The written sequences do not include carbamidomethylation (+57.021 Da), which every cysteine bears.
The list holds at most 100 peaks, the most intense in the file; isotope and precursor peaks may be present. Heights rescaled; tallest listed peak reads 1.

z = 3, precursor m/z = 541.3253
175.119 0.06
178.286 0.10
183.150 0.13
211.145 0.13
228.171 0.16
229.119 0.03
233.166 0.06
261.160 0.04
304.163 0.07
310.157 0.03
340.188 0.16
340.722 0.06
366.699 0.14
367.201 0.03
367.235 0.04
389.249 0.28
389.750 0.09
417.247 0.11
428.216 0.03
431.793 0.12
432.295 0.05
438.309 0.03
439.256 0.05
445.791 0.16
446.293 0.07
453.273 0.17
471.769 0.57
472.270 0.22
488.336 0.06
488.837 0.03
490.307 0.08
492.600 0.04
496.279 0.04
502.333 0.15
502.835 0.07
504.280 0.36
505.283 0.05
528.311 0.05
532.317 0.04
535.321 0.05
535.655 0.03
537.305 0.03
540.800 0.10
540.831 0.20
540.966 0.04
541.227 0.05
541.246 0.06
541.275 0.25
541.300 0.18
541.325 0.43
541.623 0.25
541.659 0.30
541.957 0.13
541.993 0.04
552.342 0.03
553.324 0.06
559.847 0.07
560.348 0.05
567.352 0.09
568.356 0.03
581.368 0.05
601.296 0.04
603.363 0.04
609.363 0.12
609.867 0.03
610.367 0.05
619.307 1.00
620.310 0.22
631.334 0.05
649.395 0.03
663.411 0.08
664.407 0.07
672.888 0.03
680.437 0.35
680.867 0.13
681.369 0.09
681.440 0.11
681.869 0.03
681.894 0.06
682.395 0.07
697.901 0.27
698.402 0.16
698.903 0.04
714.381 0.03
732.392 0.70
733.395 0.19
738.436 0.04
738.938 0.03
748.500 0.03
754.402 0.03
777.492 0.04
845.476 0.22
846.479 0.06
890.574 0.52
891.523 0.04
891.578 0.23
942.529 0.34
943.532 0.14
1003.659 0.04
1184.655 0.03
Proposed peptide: VKPLELPLLDSLER
P(correct): 0.99
Modifications: none | Chemical formula: C74H128N18O22 | Precursor error: +5.5 ppm | Explained intensity: 74% | Bonds covered: 11 of 13 | Source protein: ATP-dependent RNA helicase HrpA (hrpA, P43329) | Organism: Escherichia coli | Measured neutral mass: 1620.954 Da
Fragment assignments:
175.119	y1
304.163	y2
417.247	y3
504.280	y4
619.307	y5
310.157	y5++
732.392	y6
366.699	y6++
845.476	y7
942.529	y8
471.769	y8++
528.311	y9++
1184.655	y10
697.901	y12++
228.171	b2
438.309	b4
567.352	b5
680.437	b6
340.722	b6++
777.492	b7
389.249	b7++
890.574	b8
445.791	b8++
1003.659	b9
502.333	b9++
559.847	b10++
603.363	b11++
601.296	y5-H2O
714.381	y6-H2O
211.145	b2-NH3
663.411	b6-NH3
535.321	parent-H2O+++
541.325	parent+++
229.119	internal-LD
340.188	internal-PLE
439.256	internal-PLLD
453.273	internal-PLEL
367.201	y6++ isotope
389.750	b7++ isotope
446.293	b8++ isotope
472.270	y8++ isotope
502.835	b9++ isotope
505.283	y4 isotope
535.655	parent-H2O+++ isotope
541.659	parent+++ isotope
541.993	parent+++ 2nd isotope
560.348	b10++ isotope
568.356	b5 isotope
620.310	y5 isotope
681.440	b6 isotope
698.402	y12++ isotope
698.903	y12++ 2nd isotope
733.395	y6 isotope
846.479	y7 isotope
891.578	b8 isotope
943.532	y8 isotope

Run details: The origin of the sample is Escherichia coli. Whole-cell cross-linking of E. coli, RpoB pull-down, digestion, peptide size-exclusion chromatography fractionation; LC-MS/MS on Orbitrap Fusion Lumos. The sample: fraction: peptide SEC fraction 8. Proteolytic enzyme: trypsin. Tandem mass spectra were obtained on Orbitrap Fusion Lumos by means of HCD fragmentation.